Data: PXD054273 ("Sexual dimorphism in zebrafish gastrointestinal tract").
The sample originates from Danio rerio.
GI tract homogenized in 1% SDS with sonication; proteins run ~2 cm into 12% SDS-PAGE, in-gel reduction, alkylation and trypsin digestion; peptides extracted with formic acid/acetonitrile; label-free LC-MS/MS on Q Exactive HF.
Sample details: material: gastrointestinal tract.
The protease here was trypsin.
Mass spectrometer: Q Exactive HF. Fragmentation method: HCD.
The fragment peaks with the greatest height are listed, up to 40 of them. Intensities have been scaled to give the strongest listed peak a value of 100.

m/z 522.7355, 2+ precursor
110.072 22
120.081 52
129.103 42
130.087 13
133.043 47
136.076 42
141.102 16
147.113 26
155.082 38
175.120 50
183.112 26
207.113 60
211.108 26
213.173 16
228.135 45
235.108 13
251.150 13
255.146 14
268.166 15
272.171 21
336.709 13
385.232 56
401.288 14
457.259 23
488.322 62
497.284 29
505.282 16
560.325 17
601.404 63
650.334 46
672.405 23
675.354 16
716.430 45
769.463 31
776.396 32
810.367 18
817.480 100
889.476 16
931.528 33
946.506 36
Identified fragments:
147.113  y1 +K
650.334  y5
810.367  y6 +C(+57.02)
235.108  b2 +SF
129.103  y1-H2O
130.087  y1-NH3
207.113  a2
120.081  imm F
133.043  imm C(cam)
Match: SFC(+57.02)PFC(+57.02)VK
Match confidence: strong, 90%
Chemical formula: C47H69N11O12S2; Error: -0.4 ppm; Intensity explained: 25%; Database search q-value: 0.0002; Protein: thioredoxin-disulfide reductase (NADPH) (txnrd3, A0A8M1PCD1); Residues: 32-39; Precursor neutral mass: 1043.456 Da; Order not shown by the fragments: S1-F2, P4-V7